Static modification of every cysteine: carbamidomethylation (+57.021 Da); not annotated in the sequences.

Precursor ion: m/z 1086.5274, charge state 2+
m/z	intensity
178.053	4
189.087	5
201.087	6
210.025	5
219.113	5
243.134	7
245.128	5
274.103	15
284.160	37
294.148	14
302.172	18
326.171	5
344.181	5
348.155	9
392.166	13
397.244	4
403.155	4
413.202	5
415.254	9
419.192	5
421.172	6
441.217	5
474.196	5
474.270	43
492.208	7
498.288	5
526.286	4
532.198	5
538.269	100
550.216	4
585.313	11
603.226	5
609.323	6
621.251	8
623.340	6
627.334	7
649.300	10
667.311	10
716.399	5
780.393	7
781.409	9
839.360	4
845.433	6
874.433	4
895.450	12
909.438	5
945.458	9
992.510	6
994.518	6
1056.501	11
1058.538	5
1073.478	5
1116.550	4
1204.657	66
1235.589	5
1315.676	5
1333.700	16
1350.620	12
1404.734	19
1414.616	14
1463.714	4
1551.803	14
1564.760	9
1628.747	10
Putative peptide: no peptide assigned
Neutral mass: 2171.040 Da

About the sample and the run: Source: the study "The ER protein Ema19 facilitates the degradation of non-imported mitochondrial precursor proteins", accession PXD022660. The study's record names Chlamydomonas reinhardtii and Saccharomyces cerevisiae. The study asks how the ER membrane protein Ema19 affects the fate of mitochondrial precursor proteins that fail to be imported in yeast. Yeast grown in full glucose medium, glass-bead lysis, GFP-Trap pull-down, on-bead trypsin digest, C18 stage tips; 30 cm C18 column, 90 min gradient, Q Exactive HF, data-dependent top15 HCD. Cleavage enzyme: trypsin. The instrument in this experiment was Q Exactive HF. The software merged each recognised isotope cluster into one peak at charge 1.